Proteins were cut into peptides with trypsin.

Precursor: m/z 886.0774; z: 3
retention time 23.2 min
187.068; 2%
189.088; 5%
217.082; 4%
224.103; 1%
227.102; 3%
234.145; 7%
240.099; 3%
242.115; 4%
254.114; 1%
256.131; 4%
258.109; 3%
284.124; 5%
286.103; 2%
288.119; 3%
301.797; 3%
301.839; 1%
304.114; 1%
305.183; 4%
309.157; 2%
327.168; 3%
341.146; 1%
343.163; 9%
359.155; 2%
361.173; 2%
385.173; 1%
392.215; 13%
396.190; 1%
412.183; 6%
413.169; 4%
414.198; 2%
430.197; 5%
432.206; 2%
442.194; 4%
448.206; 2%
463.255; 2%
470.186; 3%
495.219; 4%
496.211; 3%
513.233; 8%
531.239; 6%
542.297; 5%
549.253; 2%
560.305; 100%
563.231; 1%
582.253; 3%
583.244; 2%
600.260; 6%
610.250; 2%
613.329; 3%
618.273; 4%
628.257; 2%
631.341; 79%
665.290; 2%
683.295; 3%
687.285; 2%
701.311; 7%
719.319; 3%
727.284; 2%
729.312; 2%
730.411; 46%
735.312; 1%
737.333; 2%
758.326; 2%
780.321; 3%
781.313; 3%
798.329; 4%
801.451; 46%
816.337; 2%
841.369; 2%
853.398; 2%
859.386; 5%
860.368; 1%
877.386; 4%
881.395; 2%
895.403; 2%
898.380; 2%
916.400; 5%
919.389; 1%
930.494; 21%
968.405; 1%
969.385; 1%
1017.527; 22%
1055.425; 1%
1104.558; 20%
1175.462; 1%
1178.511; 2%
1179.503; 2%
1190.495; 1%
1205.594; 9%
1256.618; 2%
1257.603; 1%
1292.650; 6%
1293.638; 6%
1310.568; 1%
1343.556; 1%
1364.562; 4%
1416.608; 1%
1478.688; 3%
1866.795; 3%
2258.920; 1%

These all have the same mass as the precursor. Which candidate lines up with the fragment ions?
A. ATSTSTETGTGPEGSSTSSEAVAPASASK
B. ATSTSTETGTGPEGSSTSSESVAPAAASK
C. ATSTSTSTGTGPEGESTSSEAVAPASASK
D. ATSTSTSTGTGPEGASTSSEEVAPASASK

Answer: C

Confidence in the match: 99%
Peaks accounted for: 189.088 -> TS internal, 217.082 -> ES internal, 227.102 -> PE internal, 234.145 -> y2, 242.115 -> b3-H2O, 256.131 -> TGP internal, 284.124 -> GPE internal, 286.103 -> SSE-H2O internal, 288.119 -> SEA internal, 304.114 -> SSE internal, 305.183 -> y3, 327.168 -> APAS internal, 341.146 -> GPEG internal, 343.163 -> b4-H2O, 361.173 -> b4, 385.173 -> TGPE internal, 392.215 -> y4, 413.169 -> PEGE internal, 414.198 -> PASAS internal, 430.197 -> b5-H2O, 448.206 -> b5, 463.255 -> y5, 531.239 -> b6-H2O, 542.297 -> y6-H2O, 549.253 -> b6, 560.305 -> y6, 613.329 -> y7-H2O, 618.273 -> b7-H2O, 631.341 -> y7, 719.319 -> b8-H2O, 730.411 -> y8, 737.333 -> b8, 801.451 -> y9, 877.386 -> b10-H2O, 895.403 -> b10, 930.494 -> y10, 1017.527 -> y11, 1104.558 -> y12, 1178.511 -> b13, 1205.594 -> y13, 1292.650 -> y14, 1478.688 -> y16